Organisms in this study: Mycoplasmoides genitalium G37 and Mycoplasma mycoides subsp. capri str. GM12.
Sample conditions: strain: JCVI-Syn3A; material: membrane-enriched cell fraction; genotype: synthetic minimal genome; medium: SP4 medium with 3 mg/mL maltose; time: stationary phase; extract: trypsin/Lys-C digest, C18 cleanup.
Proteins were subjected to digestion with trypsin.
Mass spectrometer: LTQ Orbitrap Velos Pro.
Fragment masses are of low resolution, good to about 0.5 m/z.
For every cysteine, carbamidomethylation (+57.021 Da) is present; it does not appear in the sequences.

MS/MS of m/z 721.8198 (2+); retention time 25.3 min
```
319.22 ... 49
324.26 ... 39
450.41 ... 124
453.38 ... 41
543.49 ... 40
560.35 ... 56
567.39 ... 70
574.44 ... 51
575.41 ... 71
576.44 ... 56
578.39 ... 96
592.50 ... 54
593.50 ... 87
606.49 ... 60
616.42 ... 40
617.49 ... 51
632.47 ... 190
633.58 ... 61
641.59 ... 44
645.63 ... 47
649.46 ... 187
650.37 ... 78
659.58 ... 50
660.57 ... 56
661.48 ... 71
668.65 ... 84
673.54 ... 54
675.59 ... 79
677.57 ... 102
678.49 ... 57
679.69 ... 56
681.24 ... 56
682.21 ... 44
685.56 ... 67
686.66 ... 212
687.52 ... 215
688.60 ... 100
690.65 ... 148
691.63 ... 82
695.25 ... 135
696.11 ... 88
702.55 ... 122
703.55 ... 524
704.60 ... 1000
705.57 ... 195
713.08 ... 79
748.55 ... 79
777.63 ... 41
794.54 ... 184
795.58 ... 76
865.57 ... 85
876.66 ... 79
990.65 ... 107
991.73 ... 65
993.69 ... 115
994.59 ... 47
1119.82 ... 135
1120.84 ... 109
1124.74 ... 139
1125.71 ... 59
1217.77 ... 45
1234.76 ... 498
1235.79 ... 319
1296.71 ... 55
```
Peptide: AHDENQVAQMGDK
Confidence: 99%
PTMs: none; Calculated monoisotopic mass: 1441.6256 Da; Precursor mass error: -0.4 ppm; Intensity explained: 47%; Observed mass: 1441.625 Da; Order not shown by the fragments: G11-D12
Annotated peaks:
- 319.22: y(3)
- 450.41: y(4)
- 578.39: y(5)
- 649.46: y(6)
- 748.55: y(7)
- 876.66: y(8)
- 990.65: y(9)
- 1119.82: y(10)
- 1234.76: y(11)
- 686.66: y(12)^2
- 324.26: b(3)
- 453.38: b(4)
- 567.39: b(5)
- 794.54: b(7)
- 865.57: b(8)
- 993.69: b(9)
- 1124.74: b(10)
- 1296.71: b(12)
- 632.47: y(6)-NH3
- 1217.77: y(11)-NH3
- 777.63: b(7)-NH3
- 677.57: y(12)-H2O^2 or b(6)-H2O
- 713.08: p-H2O^2
- 633.58: y(6)-NH3 M+1
- 650.37: y(6) M+1
- 795.58: b(7) M+1
- 991.73: y(9) M+1
- 994.59: b(9) M+1
- 1120.84: y(10) M+1
- 1125.71: b(10) M+1
- 1235.79: y(11) M+1